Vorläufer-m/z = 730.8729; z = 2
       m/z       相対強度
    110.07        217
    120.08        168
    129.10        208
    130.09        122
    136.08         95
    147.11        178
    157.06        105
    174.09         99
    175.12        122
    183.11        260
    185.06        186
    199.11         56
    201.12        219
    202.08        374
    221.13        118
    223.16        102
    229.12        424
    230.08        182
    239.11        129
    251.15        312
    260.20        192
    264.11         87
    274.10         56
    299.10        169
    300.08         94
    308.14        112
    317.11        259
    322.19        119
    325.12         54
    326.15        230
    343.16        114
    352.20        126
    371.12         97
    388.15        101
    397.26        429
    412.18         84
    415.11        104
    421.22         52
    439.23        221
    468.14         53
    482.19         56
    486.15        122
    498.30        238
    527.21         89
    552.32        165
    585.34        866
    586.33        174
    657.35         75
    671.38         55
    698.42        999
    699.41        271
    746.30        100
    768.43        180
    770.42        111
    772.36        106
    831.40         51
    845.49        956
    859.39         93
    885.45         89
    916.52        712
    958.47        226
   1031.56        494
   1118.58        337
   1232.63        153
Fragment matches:
m/z 698.42: y_6
m/z 845.49: y_7
m/z 585.34: y_5
m/z 916.52: y_8
m/z 1031.56: y_9
m/z 397.26: y_3
m/z 229.12: b_2
m/z 202.08: NS internal
m/z 1118.58: y_10
m/z 251.15: HL internal
m/z 317.11: DNS internal
m/z 498.30: y_4
m/z 326.15: STH internal
m/z 439.23: LSTH internal
m/z 201.12: a_2
m/z 110.07: immonium H
m/z 129.10: y_1-H2O
m/z 260.20: y_2
m/z 230.08: DN internal
m/z 147.11: y_1
m/z 299.10: DNS-H2O internal
m/z 120.08: immonium F
m/z 1232.63: y_11
m/z 239.11: TH internal
m/z 352.20: THL internal
m/z 130.09: y_1-NH3
m/z 343.16: b_3
m/z 308.14: STH-H2O internal
m/z 223.16: HL-CO internal
m/z 388.15: NSDA internal
m/z 746.30: b_7-NH3
m/z 174.09: NS-CO internal
m/z 859.39: b_8-NH3
m/z 527.21: b_5-H2O
m/z 412.18: b_4-H2O
m/z 274.10: SDA internal
Sequence: LDNSDAFLSTHLK (prob. 0.99)
Modifications: none
Elemental formula: C64H101N17O22
Monoisotopic mass: 1459.7307 Da
Intensity explained: 75%
Cleavages seen: 11 of 12
Protein: C3a anaphylatoxin chemotactic receptor (C3AR1, Q16581)
Protein positions: 283-295
Residues the ladder does not order: L1-D2

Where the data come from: The biological source of the sample is Homo sapiens. Tandem mass spectra were obtained by HCD.